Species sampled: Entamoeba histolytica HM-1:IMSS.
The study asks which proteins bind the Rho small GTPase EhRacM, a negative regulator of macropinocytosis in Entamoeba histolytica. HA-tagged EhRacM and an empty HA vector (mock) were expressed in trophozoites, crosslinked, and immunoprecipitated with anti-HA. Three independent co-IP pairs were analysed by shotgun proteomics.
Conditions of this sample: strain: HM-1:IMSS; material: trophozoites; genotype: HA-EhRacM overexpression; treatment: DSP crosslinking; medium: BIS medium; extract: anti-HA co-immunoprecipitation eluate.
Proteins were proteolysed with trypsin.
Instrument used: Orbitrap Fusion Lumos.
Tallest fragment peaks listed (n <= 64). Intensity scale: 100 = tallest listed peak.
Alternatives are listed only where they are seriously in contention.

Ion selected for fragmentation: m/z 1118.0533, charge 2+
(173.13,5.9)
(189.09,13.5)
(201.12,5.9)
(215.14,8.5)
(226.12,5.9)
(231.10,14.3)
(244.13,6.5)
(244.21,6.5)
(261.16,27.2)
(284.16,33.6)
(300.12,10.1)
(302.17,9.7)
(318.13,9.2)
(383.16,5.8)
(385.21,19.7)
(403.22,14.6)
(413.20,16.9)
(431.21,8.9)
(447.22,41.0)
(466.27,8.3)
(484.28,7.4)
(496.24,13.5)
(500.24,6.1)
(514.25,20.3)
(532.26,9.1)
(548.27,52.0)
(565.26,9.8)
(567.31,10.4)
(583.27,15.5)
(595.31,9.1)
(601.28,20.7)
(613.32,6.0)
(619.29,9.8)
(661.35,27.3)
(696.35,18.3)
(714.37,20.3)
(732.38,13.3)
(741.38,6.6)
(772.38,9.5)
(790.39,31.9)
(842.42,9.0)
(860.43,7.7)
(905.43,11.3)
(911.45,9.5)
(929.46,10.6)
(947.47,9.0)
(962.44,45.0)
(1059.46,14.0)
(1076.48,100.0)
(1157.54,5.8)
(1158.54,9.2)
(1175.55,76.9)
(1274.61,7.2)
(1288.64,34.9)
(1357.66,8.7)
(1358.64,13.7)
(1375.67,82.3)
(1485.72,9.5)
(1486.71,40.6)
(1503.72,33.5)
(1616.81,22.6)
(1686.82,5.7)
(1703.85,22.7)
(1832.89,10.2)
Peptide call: TSLTESLQSLVNGDELTGENK
Probability correct: 99%
PTMs: none; Matched intensity: 86%; Bond coverage: 17 of 20; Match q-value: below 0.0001; Source protein: ubiquitinyl hydrolase 1 (EHI_045440, C4LTF7); Protein positions: 448-468; Measured neutral mass: 2234.092 Da
Assigned peaks:
y2 +NK 261.16
y4 +GE 447.22
y5 +T 548.27
y6 +L 661.35
y7 +E 790.39
y8 +D 905.43
y9 +G 962.44
y10 +N 1076.48
y11 +V 1175.55
y12 +L 1288.64
y13 +S 1375.67
y14 +Q 1503.72
y15 +L 1616.81
y16 +S 1703.85
y17 +E 1832.89
b2 +TS 189.09
b3 +L 302.17
b4 +T 403.22
b5 +E 532.26
b6 +S 619.29
b7 +L 732.38
b8 +Q 860.43
b9 +S 947.47
y2-NH3 244.13
y7-H2O 772.38
y10-NH3 1059.46
y11-H2O 1157.54
y11-NH3 1158.54
y13-H2O 1357.66
y13-NH3 1358.64
y14-H2O 1485.72
y14-NH3 1486.71
y16-NH3 1686.82
b3-H2O 284.16
b4-H2O 385.21
b5-H2O 514.25
b6-H2O 601.28
b7-H2O 714.37
b8-H2O 842.42
b9-H2O 929.46
int SL-CO 173.13
int SL 201.12
int LT 215.14
int TE 231.10
int TES-H2O 300.12
int TES 318.13
int SLTE 431.21